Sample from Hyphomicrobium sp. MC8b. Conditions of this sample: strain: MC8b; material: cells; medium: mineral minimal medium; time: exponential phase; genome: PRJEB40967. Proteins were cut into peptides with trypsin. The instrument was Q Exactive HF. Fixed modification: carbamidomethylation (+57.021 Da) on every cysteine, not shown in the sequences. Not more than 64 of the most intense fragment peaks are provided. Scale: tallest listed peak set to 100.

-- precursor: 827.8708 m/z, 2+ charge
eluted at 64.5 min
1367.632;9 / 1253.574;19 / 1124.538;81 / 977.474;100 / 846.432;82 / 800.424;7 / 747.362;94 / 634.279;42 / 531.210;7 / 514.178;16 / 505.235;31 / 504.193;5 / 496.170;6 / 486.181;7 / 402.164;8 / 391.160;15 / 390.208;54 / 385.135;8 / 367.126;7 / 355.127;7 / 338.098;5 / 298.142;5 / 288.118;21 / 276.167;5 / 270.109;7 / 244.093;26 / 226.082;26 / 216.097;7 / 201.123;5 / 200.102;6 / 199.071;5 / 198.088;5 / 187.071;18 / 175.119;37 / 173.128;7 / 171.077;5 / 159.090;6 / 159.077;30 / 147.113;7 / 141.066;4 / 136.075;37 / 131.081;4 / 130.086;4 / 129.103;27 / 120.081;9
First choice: TGENEFMVLEDNTR (confidence 99%)
PTMs: none; Formula: C68H107N19O27S; Theoretical neutral mass: 1653.7305 Da; Explained intensity: 83%; Source protein: Uncharacterized conserved protein, circularly permuted ATPgrasp superfamily (SAMN04488557_3098, A0A1I7NRK5); Protein positions: 148-161; Residues whose order the peaks leave open: T1-G2
Peaks accounted for:
1367.632;9 y11 / 1253.574;19 y10 / 1124.538;81 y9 / 977.474;100 y8 / 846.432;82 y7 / 800.424;7 ? / 747.362;94 y6 / 634.279;42 y5 / 531.210;7 b5 / 514.178;16 b5-NH3 / 505.235;31 y4 / 504.193;5 ? / 496.170;6 ? / 486.181;7 ? / 402.164;8 b4 / 391.160;15 internal NEF / 390.208;54 y3 / 385.135;8 b4-NH3 / 367.126;7 ? / 355.127;7 ? / 338.098;5 ? / 298.142;5 ? / 288.118;21 b3 / 276.167;5 y2 / 270.109;7 b3-H2O / 244.093;26 internal EN / 226.082;26 internal EN-H2O / 216.097;7 internal NT / 201.123;5 ? / 200.102;6 ? / 199.071;5 ? / 198.088;5 internal NT-H2O / 187.071;18 internal GE / 175.119;37 y1 / 173.128;7 ? / 171.077;5 ? / 159.090;6 ? / 159.077;30 b2 / 147.113;7 ? / 141.066;4 b2-H2O / 136.075;37 ? / 131.081;4 a2 / 130.086;4 ? / 129.103;27 ? / 120.081;9 Imm-F